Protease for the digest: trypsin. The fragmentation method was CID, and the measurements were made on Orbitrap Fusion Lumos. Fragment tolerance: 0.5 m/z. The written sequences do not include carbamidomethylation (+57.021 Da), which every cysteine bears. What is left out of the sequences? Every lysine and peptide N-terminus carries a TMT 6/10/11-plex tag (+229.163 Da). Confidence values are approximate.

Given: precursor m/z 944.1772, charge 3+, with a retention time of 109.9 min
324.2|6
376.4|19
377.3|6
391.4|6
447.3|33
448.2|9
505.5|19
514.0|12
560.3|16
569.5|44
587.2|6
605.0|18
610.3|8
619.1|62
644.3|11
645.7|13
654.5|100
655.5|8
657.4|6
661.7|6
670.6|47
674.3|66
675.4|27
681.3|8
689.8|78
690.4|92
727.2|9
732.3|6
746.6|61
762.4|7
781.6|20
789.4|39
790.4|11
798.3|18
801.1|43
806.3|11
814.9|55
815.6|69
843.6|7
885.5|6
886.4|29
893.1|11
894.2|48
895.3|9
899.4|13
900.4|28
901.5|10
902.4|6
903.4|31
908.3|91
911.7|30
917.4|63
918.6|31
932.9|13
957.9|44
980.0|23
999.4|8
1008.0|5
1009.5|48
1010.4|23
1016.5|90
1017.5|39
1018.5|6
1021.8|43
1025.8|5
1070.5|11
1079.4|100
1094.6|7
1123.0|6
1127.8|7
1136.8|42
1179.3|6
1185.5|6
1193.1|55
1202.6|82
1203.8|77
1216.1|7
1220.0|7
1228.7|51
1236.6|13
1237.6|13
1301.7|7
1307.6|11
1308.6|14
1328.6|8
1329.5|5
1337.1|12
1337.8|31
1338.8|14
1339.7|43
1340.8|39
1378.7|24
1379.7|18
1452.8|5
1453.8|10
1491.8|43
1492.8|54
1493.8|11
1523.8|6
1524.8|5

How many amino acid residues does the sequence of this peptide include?
Residue count: 21.

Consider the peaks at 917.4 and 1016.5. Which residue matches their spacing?
The gap comes to 99.1. The residue that fits is valine (V), residue mass 99.1.

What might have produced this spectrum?
GNWGHLDQVAALHWVQDNIAK (0.99)

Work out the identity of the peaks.
| m/z | ion |
|---|---|
| 376.4 | y1 |
| 377.3 | y1 isotope |
| 391.4 | b5 2+ |
| 447.3 | y2 |
| 448.2 | y2 isotope |
| 505.5 | b7 2+ |
| 560.3 | y3 |
| 569.5 | b8 2+ |
| 587.2 | b3 |
| 619.1 | b9 2+ |
| 644.3 | b4 |
| 654.5 | b10 2+ |
| 657.4 | y4-NH3 |
| 670.6 | y9 2+ |
| 674.3 | y4 |
| 675.4 | y4 isotope |
| 689.8 | b11 2+ |
| 727.2 | y10 2+ |
| 746.6 | b12 2+ |
| 762.4 | y11 2+ |
| 789.4 | y5 |
| 790.4 | y5 isotope |
| 798.3 | y12 2+ |
| 814.9 | b13 2+ |
| 894.2 | b6 |
| 895.3 | b6 isotope |
| 900.4 | y6-NH3 |
| 901.5 | y6-NH3 isotope |
| 908.3 | b14 2+ |
| 911.7 | y14 2+ |
| 917.4 | y6 |
| 918.6 | y6 isotope |
| 957.9 | b15 2+ |
| 999.4 | y7-NH3 |
| 1009.5 | b7 |
| 1010.4 | b7 isotope |
| 1016.5 | y7 |
| 1017.5 | y7 isotope |
| 1021.8 | b16 2+ |
| 1025.8 | y16 2+ |
| 1070.5 | b17-NH3 2+ or b17-H2O 2+ |
| 1079.4 | b17 2+ |
| 1202.6 | y8 |
| 1203.8 | y8 isotope |
| 1236.6 | b9 |
| 1237.6 | b9 isotope |
| 1307.6 | b10 |
| 1339.7 | y9 |
| 1340.8 | y9 isotope |
| 1378.7 | b11 |
| 1379.7 | b11 isotope |
| 1452.8 | y10 |
| 1491.8 | b12 |
| 1523.8 | y11 |
| 1524.8 | y11 isotope |

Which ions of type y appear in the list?
y1, y2, y3, y4, y5, y6, y7, y8, y9, y10, y11, y12, y14 and y16.

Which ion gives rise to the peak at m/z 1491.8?
Peak at m/z 1491.8, assigned b12: the first 12 residues (GNWGHLDQVAAL), charge 1+.